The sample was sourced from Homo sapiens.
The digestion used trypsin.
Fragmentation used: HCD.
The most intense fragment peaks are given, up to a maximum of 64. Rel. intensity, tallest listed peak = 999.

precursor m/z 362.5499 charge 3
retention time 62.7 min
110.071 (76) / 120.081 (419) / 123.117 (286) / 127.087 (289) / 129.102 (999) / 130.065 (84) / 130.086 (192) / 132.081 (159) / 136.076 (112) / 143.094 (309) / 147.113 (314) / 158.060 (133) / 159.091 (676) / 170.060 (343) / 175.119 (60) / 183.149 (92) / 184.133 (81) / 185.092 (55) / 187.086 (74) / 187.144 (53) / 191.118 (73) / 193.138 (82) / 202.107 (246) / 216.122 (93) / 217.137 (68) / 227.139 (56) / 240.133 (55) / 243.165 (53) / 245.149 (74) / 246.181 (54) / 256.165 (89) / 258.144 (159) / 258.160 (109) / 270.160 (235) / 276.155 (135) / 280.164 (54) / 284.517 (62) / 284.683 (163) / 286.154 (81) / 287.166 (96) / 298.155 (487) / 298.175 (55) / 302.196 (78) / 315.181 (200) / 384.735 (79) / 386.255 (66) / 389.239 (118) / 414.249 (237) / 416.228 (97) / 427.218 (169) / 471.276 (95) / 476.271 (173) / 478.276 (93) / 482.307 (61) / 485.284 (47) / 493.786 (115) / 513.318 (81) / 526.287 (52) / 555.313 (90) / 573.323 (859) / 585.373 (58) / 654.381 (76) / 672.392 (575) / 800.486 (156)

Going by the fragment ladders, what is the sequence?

For precursor m/z 362.5499 and charge 3+: neutral mass 1084.628 Da.

y ladder from the C-terminus, baseline water + proton = 19.018:
y1 147.113: +128.095 = K
y2 276.155: +129.042 = E
y3 389.239: +113.084 = L/I
y4 476.271: +87.032 = S
y5 573.323: +97.052 = P
y6 672.392: +99.069 = V
y7 800.486: +128.094 = K
Delta (MH+ - last y): 285.15 = a gap, perhaps E + R, or V + W

b ladder (N-terminus first), start = proton (1.007):
b2 286.154: +285.147 = a gap, perhaps E + R, or V + W
b3 414.249: +128.095 = K
b4 513.318: +99.069 = V

These steps get as far as [285.147]KVPSLEK, leaving the gaps open. L = Leu or Ile.

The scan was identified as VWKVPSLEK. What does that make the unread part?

- VW: calculated 285.148, observed 285.147
Total: 1084.628 Da calculated, 1084.628 Da from the precursor.

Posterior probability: 0.99
Assigned peaks: 129.102 y1-H2O; 130.086 y1-NH3; 147.113 y1; 159.091 imm(W); 258.144 y2-H2O; 258.160 a2; 276.155 y2; 280.164 internal-PSL-H2O; 286.154 b2; 287.166 y5^2; 298.175 internal-PSL; 386.255 a3; 389.239 y3; 414.249 b3; 427.218 internal-PSLE; 476.271 y4; 493.786 y8^2; 513.318 b4; 555.313 y5-H2O; 573.323 y5; 654.381 y6-H2O; 672.392 y6; 800.486 y7